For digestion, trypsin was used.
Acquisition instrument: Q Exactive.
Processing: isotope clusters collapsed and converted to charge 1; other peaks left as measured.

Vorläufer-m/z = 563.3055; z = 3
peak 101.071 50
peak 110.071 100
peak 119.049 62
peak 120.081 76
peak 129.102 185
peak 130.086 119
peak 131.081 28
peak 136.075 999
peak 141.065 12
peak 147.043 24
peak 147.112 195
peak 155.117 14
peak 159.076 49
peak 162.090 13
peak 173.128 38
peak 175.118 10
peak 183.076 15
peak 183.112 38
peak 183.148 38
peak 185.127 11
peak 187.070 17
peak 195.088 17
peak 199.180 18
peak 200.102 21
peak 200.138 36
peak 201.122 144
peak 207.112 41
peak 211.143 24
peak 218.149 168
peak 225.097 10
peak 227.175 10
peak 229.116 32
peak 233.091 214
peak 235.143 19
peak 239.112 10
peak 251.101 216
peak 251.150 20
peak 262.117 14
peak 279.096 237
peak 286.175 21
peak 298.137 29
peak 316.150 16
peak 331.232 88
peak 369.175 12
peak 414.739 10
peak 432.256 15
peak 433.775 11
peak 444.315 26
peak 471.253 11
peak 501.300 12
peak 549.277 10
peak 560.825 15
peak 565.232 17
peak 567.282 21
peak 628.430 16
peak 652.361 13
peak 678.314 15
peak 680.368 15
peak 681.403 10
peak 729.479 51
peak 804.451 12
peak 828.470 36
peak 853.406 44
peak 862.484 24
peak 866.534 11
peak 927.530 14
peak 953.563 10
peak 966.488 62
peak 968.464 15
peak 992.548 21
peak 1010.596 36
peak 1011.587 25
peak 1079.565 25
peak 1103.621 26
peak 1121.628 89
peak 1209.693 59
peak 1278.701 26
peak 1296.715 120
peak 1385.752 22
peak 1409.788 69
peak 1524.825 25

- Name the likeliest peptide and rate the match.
  YDLSAQGSHTALILAK, firm

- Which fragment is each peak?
  136.075: Y immonium
279.096: b2
251.101: a2
147.112: y1
129.102: y1-H2O
218.149: y2
201.122: y2-NH3
1296.715: y13
130.086: y1-NH3
110.071: H immonium
1121.628: y11-NH3
331.232: y3
1409.788: y14
1209.693: y12
729.479: y7
101.071: Q immonium
159.076: internal-SA
1010.596: y10
200.138: y2-H2O
229.116: internal-DL
298.137: internal-DLS-H2O
131.081: internal-SA-CO
444.315: y4
1278.701: y13-H2O
1524.825: y15
200.102: internal-AQ
286.175: internal-TAL
199.180: internal-LI-CO
316.150: internal-DLS
628.430: y6
678.314: b6
560.825: y11-H2O++
141.065: internal-SA-H2O
185.127: internal-AL
433.775: y8++
866.534: y8
953.563: y9
225.097: internal-SH
239.112: internal-HT
227.175: internal-LI

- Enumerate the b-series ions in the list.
  b2 and b6.